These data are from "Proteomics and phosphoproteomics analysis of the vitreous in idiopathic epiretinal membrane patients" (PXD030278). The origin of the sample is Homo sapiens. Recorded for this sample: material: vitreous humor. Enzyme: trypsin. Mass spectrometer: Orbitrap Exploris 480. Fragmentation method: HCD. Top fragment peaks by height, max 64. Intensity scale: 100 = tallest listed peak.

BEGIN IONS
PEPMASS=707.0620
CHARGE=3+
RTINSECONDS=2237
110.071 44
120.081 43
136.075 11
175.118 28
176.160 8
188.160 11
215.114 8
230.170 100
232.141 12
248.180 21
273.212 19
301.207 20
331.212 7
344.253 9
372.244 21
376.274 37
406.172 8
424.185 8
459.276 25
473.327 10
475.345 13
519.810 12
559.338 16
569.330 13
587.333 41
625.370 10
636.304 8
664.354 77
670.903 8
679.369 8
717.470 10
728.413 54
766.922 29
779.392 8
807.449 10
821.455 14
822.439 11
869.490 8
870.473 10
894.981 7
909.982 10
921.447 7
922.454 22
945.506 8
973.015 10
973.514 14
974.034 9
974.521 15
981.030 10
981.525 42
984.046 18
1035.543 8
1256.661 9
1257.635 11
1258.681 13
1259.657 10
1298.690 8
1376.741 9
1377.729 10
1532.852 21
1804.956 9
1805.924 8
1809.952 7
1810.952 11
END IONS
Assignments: 120.081 = imm. F, 175.118 = y1+, 215.114 = y2-NH3+, 230.170 = intact tag, 232.141 = y2+, 273.212 = a1+, 301.207 = b1+, 331.212 = y3+, 344.253 = a2+, 372.244 = b2+, 459.276 = b3+, 559.338 = a4+, 569.330 = b4-H2O+, 587.333 = b4+, 625.370 = y8++, 664.354 = y5+, 670.903 = b9++, 728.413 = b10++, 766.922 = y11++, 779.392 = y6+, 821.455 = b11++, 822.439 = y12-NH3++, 869.490 = internal PGELK(tmt)D, 894.981 = b12++, 909.982 = y14++, 1532.852 = y11+
Candidates, best first:
1) (tmt)-AASQPGELK(tmt)DWFVGR (confidence 0.99)
Calculated monoisotopic mass: 2118.1628 Da | Precursor mass error: +0.7 ppm | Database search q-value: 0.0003 | Source protein: Carboxypeptidase E (CPE, P16870) | Location: 165-179 | Taxon: Homo sapiens | Precursor neutral mass: 2118.164 Da | Residues whose order the peaks leave open: P5-E7, L8-K9